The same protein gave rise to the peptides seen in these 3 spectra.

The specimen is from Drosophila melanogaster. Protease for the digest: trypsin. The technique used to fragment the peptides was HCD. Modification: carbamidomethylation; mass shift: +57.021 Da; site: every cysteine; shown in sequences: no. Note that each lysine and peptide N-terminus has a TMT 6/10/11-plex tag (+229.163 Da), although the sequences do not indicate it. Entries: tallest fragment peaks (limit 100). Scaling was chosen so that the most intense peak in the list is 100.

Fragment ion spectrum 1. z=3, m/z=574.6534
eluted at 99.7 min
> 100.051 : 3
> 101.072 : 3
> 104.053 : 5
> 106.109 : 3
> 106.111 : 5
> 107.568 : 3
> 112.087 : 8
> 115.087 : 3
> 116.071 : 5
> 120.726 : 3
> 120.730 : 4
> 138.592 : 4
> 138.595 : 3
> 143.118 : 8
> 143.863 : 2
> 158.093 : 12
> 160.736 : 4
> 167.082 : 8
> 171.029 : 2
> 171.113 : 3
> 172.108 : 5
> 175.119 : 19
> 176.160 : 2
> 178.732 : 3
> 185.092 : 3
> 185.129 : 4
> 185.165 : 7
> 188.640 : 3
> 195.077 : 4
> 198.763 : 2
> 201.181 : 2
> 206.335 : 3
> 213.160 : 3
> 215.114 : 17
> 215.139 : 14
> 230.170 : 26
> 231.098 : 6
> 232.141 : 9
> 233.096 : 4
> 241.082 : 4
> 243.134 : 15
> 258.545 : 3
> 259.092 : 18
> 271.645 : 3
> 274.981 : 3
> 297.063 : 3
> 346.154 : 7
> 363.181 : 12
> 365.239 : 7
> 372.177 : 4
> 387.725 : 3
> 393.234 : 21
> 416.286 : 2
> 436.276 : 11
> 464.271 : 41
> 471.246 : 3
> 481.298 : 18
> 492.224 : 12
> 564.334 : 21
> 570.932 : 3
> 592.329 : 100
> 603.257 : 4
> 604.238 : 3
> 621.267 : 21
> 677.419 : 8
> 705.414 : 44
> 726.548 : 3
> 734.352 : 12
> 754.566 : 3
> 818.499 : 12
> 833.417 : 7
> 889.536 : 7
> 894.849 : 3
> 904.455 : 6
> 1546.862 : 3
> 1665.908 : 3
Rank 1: YAQLLAVIEEMGR 0.99
Matched peaks:
m/z 175.12: y1
m/z 232.14: y2
m/z 363.18: y3
m/z 492.22: y4
m/z 621.27: y5
m/z 734.35: y6
m/z 833.42: y7
m/z 904.46: y8
m/z 393.23: b1
m/z 464.27: b2
m/z 592.33: b3
m/z 705.41: b4
m/z 818.50: b5
m/z 889.54: b6
m/z 158.09: y1-NH3
m/z 215.11: y2-NH3
m/z 346.15: y3-NH3
m/z 603.26: y5-H2O
m/z 604.24: y5-NH3
m/z 365.24: a1
m/z 436.28: a2
m/z 564.33: a3
m/z 677.42: a4
m/z 143.12: internal-AV-CO
m/z 171.11: internal-AV
m/z 185.13: internal-LA
m/z 185.17: internal-VI-CO
m/z 213.16: internal-VI
m/z 215.14: internal-IE-CO
m/z 231.10: internal-EE-CO
m/z 241.08: internal-EE-H2O
m/z 243.13: internal-IE
m/z 259.09: internal-EE
m/z 372.18: internal-IEE
m/z 471.25: internal-VIEE
m/z 101.07: imm. Q
m/z 104.05: imm. M
m/z 112.09: imm. R-NH3
m/z 230.17: cleaved tag

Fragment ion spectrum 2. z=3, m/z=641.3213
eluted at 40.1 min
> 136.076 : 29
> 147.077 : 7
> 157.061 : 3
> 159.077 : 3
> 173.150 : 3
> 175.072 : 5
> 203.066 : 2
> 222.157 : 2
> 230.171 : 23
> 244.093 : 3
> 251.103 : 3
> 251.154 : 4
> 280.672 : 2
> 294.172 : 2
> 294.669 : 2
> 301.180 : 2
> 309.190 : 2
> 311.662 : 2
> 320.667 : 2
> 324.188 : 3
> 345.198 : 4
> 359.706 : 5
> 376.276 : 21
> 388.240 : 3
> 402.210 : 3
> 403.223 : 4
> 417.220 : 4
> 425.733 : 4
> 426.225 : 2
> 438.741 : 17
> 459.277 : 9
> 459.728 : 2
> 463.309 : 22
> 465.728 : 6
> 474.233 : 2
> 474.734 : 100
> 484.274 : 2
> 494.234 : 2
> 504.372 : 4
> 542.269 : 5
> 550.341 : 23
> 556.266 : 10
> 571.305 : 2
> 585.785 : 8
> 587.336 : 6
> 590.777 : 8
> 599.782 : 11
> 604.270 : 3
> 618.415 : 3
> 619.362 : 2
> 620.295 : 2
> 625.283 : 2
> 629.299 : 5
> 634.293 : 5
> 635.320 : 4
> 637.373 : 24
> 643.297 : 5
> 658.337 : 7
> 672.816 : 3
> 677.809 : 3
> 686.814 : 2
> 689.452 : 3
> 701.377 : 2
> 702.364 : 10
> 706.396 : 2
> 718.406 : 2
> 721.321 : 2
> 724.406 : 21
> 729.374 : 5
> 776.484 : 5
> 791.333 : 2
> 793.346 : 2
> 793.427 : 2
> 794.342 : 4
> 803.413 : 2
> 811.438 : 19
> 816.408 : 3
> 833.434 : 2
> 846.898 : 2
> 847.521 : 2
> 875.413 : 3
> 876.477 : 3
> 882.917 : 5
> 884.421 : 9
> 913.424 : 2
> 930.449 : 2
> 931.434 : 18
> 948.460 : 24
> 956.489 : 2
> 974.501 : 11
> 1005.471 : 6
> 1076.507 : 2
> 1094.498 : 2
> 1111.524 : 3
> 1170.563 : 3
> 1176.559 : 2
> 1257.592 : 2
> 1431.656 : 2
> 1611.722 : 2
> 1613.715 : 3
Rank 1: DRSSASDYSSSSSK 0.99
Matched peaks:
m/z 376.28: y1
m/z 463.31: y2
m/z 550.34: y3
m/z 637.37: y4
m/z 724.41: y5
m/z 811.44: y6
m/z 974.50: y7
m/z 1176.56: y9
m/z 345.20: b1
m/z 251.15: b2++
m/z 294.67: b3++
m/z 833.43: b6
m/z 417.22: b6++
m/z 948.46: b7
m/z 474.73: b7++
m/z 1111.52: b8
m/z 556.27: b8++
m/z 599.78: b9++
m/z 643.30: b10++
m/z 686.81: b11++
m/z 619.36: y4-H2O
m/z 706.40: y5-H2O
m/z 793.43: y6-H2O
m/z 956.49: y7-H2O
m/z 484.27: b2-NH3
m/z 571.31: b3-NH3
m/z 658.34: b4-NH3
m/z 729.37: b5-NH3
m/z 816.41: b6-NH3
m/z 930.45: b7-H2O
m/z 931.43: b7-NH3
m/z 465.73: b7-H2O++
m/z 1094.50: b8-NH3
m/z 590.78: b9-H2O++
m/z 634.29: b10-H2O++
m/z 677.81: b11-H2O++
m/z 721.32: b12-H2O++
m/z 635.32: prec-H2O+++
m/z 147.08: internal-SS-CO
m/z 157.06: internal-SS-H2O
m/z 159.08: internal-SA
m/z 175.07: internal-SS
m/z 203.07: internal-SD
m/z 251.10: internal-YS
m/z 402.21: internal-RSSA
m/z 136.08: imm. Y
m/z 230.17: cleaved tag

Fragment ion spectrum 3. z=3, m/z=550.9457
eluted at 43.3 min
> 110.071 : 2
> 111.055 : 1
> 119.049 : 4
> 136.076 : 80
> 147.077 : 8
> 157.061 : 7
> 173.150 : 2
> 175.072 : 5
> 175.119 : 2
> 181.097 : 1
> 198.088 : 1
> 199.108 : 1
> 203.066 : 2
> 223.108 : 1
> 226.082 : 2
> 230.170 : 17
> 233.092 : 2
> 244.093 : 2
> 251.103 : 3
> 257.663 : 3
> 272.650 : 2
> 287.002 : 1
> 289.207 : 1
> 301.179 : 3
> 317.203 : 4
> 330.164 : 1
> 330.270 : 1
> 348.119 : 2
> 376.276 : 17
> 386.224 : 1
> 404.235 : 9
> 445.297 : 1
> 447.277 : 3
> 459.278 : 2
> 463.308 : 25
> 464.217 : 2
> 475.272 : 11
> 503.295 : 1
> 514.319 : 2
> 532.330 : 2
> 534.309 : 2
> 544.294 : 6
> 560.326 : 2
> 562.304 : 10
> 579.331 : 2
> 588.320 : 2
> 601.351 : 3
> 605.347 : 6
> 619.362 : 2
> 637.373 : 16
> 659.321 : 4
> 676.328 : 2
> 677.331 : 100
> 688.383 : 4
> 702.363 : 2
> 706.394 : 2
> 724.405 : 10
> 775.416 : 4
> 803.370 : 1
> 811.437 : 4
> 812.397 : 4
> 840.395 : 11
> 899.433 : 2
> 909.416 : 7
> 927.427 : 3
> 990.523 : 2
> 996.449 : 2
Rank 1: SSASDYSSSSSK 0.99
Matched peaks:
m/z 376.28: y1
m/z 463.31: y2
m/z 637.37: y4
m/z 724.41: y5
m/z 811.44: y6
m/z 317.20: b1
m/z 404.24: b2
m/z 475.27: b3
m/z 562.30: b4
m/z 677.33: b5
m/z 840.40: b6
m/z 927.43: b7
m/z 445.30: y2-H2O
m/z 532.33: y3-H2O
m/z 619.36: y4-H2O
m/z 706.39: y5-H2O
m/z 386.22: b2-H2O
m/z 544.29: b4-H2O
m/z 659.32: b5-H2O
m/z 909.42: b7-H2O
m/z 996.45: b8-H2O
m/z 289.21: a1
m/z 447.28: a3
m/z 534.31: a4
m/z 812.40: a6
m/z 899.43: a7
m/z 147.08: internal-SS-CO
m/z 157.06: internal-SS-H2O
m/z 175.07: internal-SS
m/z 203.07: internal-SD
m/z 223.11: internal-YS-CO
m/z 233.09: internal-YS-H2O
m/z 251.10: internal-YS
m/z 136.08: imm. Y
m/z 230.17: cleaved tag

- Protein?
  CDK2-associated protein 1, isoform B (CDK2AP1, M9PEA2).

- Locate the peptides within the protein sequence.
  DRSSASDYSSSSSK (83-96), SSASDYSSSSSK (85-96), YAQLLAVIEEMGR (229-241).

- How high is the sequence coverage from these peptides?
  Out of 295 residues, 27; that is 9%.